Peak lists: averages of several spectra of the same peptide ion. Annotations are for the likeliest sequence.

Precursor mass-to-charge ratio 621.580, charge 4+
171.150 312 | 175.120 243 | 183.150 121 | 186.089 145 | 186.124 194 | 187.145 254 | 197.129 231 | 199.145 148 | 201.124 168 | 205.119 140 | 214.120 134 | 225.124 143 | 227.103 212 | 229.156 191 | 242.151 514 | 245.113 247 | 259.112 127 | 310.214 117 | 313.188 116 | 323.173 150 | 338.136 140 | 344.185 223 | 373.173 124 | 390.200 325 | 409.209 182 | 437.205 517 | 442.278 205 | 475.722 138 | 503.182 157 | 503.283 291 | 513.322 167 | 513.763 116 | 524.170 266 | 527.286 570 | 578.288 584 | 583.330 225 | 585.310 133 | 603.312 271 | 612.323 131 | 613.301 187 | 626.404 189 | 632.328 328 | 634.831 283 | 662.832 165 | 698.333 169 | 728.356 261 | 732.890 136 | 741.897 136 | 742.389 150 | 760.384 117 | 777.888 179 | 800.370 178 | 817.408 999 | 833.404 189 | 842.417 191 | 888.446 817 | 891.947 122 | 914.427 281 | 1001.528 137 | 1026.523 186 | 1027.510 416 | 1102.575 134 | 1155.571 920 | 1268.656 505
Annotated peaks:
186.09 → int. GQ
225.12 → b2-NH3
242.15 → b2
373.17 → y3-NH3
390.20 → y3
409.21 → y7^2+
503.28 → y4
513.76 → b9^2+
527.29 → b5
578.29 → b10^2+
632.33 → y5
634.83 → b11^2+
732.89 → b13-H2O^2+
741.90 → b13^2+
742.39 → b13^2+ iso1
760.38 → y6
817.41 → y7
888.45 → y8
1001.53 → y9
1026.52 → b9
1102.58 → y10
1155.57 → b10
1268.66 → b11
Rank 1: LQVGERDLDEIITIAGQELNEK
Confidence: very high, 99%
Modified residues: none; Calculated monoisotopic mass: 2482.2915 Da; Matched intensity: 49%; Bond coverage: 13 of 21

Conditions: Species of origin: Escherichia coli. How were the ions fragmented? By HCD.